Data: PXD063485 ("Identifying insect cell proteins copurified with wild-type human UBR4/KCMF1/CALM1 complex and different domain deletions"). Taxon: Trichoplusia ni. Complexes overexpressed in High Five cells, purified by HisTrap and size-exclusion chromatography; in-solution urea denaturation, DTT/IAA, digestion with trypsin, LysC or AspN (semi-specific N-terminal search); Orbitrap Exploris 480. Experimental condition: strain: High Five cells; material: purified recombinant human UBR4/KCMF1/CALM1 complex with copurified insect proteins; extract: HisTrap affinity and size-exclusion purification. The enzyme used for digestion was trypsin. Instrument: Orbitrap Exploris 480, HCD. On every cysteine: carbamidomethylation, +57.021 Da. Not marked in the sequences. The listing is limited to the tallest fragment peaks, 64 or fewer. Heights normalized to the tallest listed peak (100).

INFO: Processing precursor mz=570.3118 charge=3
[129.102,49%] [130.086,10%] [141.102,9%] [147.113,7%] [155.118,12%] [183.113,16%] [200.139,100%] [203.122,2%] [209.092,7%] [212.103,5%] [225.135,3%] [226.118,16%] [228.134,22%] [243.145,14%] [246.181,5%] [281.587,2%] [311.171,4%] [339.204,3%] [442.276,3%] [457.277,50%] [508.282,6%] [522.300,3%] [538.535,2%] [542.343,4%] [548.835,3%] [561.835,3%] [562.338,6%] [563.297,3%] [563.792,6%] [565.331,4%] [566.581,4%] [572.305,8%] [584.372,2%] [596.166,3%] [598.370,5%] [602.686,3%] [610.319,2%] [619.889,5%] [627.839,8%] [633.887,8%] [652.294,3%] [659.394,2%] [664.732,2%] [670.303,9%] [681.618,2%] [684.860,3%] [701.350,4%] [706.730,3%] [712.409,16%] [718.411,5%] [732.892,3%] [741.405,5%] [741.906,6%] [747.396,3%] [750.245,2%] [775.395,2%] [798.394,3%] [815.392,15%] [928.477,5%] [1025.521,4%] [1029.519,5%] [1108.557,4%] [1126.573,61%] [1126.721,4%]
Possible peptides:
- NIINKPTINEDPNVK	0.99
Modified residues: none; Calculated monoisotopic mass: 1707.9155 Da; Explained intensity: 68%; Bond coverage: 12 of 14; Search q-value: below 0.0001
Peak assignments:
m/z 129.102: y(1)-H2O
m/z 130.086: y(1)-NH3
m/z 147.113: y(1)
m/z 200.139: a(2)
m/z 212.103: int(PN)
m/z 228.134: b(2)
m/z 243.145: int(NK)
m/z 246.181: y(2)
m/z 311.171: int(PNV)
m/z 457.277: y(4)
m/z 563.792: y(10)++
m/z 572.305: y(5)
m/z 627.839: y(11)++
m/z 670.303: int(PTINED)
m/z 684.860: y(12)++
m/z 701.350: y(6)
m/z 732.892: y(13)-NH3++
m/z 741.405: y(13)++
m/z 741.906: y(13)++ M+1
m/z 815.392: y(7)
m/z 928.477: y(8)
m/z 1029.519: y(9)
m/z 1108.557: y(10)-H2O
m/z 1126.573: y(10)